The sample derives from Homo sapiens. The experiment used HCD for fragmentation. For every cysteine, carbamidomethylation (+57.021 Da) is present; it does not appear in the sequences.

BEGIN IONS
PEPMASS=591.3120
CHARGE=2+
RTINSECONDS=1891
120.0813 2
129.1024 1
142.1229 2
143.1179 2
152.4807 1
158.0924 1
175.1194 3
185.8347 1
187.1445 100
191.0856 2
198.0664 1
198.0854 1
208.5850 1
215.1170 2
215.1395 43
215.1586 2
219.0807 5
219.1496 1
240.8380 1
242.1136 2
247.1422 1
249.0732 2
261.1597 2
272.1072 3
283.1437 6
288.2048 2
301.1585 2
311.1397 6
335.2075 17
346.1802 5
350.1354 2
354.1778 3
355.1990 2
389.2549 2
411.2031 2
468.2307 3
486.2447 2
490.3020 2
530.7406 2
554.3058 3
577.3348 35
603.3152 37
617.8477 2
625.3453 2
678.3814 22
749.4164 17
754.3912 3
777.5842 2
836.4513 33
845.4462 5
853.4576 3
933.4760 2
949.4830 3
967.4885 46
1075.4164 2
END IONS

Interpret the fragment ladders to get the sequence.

Precursor at m/z 591.3120 and 2+, hence neutral mass 1180.609 Da.

y ions in order from the C-terminus, measured from water plus a proton (19.018):
y1 175.1194: +156.1016 = R
y2 288.2048: +113.0854 = L/I
y3 389.2549: +101.0501 = T
y4 490.3020: +101.0471 = T
y6 678.3814: +188.0794 = a gap that may be G + M, or S + T (this step gives no order)
y7 749.4164: +71.0350 = A
y8 836.4513: +87.0349 = S
y9 967.4885: +131.0372 = M
What remains between the final y ion and the whole peptide (MH+)? 214.13 = a gap that may be L/I + T (this step gives no order)

In the b series, reading runs from the N-terminus and begins at a proton (1.007):
b2 215.1395: +214.1322 = a gap that may be L/I + T (this step gives no order)
b3 346.1802: +131.0407 = M

So far the sequence reads [214.1322 Da]MSA[188.0794 Da]TTLR, with masses in place of the unread parts. L is written for L/I.

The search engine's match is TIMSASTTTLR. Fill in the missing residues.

214.1322 = TI (calculated 214.132)
188.0794 = ST (calculated 188.080)
Peptide mass: 1180.612 Da (calculated).

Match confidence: 98%
Annotation:
  158.09 y1-NH3
  175.12 y1
  187.14 a2
  191.09 internal MS-CO
  215.14 b2
  219.08 internal MS
  288.20 y2
  346.18 b3
  389.25 y3
  486.24 b5-H2O
  490.30 y4
  678.38 y6
  749.42 y7
  836.45 y8
  949.48 y9-H2O
  967.49 y9